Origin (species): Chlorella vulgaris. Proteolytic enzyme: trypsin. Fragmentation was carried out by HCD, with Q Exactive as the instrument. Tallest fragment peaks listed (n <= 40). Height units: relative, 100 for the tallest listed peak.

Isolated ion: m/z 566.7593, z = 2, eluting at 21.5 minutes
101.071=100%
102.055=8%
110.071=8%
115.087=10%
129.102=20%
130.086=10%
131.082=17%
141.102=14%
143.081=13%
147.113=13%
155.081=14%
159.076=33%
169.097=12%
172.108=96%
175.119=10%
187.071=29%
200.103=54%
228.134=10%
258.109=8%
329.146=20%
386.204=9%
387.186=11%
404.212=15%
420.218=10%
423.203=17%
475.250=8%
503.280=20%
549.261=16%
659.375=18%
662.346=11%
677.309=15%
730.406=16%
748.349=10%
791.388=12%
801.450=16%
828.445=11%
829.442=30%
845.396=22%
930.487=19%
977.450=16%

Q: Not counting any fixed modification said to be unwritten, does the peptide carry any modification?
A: Yes. To report: deamidation on N7.

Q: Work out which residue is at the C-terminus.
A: K = lysine.

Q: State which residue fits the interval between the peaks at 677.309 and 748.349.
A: Between the peaks lies a gap of 71.040, matching alanine (A), for which the residue mass is 71.037.

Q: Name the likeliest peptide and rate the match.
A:
#1 DATPASN[Deamidated]ADAAK (confidence 95%)

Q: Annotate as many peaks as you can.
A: {"129.102": "y1-H2O", "130.086": "y1-NH3", "147.113": "y1", "159.076": "a2", "187.071": "b2", "258.109": "int(ADA)", "329.146": "int(ADAA)", "386.204": "y4-H2O", "387.186": "y4-NH3", "404.212": "y4", "423.203": "y9++", "475.250": "y5", "677.309": "y7", "748.349": "y8", "845.396": "y9"}